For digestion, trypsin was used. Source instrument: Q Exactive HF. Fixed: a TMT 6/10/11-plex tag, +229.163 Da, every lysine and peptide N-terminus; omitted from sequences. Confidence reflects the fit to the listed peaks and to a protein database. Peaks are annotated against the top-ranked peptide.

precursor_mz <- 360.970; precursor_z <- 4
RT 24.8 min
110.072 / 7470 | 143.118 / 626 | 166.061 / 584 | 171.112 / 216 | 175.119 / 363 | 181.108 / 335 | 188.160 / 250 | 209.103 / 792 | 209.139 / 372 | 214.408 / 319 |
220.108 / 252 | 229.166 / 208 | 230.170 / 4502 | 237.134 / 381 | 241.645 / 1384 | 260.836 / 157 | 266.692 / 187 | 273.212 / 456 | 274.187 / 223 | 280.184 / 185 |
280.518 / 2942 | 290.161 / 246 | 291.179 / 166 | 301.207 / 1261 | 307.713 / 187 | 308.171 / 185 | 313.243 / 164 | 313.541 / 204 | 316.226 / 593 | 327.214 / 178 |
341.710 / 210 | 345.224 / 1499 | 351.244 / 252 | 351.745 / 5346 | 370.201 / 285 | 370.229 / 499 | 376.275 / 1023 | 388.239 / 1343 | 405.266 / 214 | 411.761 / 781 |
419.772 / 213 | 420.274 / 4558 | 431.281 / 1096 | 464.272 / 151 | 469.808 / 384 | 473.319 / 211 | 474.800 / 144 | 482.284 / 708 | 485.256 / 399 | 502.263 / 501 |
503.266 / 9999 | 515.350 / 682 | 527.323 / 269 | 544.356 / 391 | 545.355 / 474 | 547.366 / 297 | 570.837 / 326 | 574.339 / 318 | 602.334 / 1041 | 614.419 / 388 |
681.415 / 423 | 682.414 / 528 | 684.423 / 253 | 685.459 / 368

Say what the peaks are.
y1 at 376.275, y2^2 at 266.692, y3^2 at 316.226, y4^2 at 351.745, y5^2 at 420.274, y5^3 at 280.518, y6^2 at 469.808, y6^3 at 313.541, y7^2 at 527.323, y8^2 at 570.837, b1 at 301.207, b2 at 388.239, b3 at 503.266, b4 at 602.334, b5^2 at 370.201, y2-NH3 at 515.350, y3-NH3 at 614.419, y3-NH3^2 at 307.713, y4-NH3 at 685.459, y5-NH3^2 at 411.761, b2-H2O at 370.229, b3-H2O at 485.256, a1 at 273.212, a4 at 574.339, internal-AV-CO at 143.118, internal-AV at 171.112, internal-HA-CO at 181.108, internal-HA at 209.103, internal-VH-CO at 209.139, internal-VH at 237.134, internal-VHA at 308.171, internal-AVR at 327.214, internal-HAVR at 464.272, immonium H at 110.072, tag ion at 230.170

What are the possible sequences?
- ASDVHAVRK - near certain

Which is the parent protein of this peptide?
Pyruvate kinase (PKM, A0A3Q2I196), residues 314 to 322.

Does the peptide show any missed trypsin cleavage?
1 missed: after R8.

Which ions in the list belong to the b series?
b1, b2, b3, b4 and b5.

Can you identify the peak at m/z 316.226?
m/z 316.226 represents y3^2, namely the last 3 residues (VRK), charge 2+.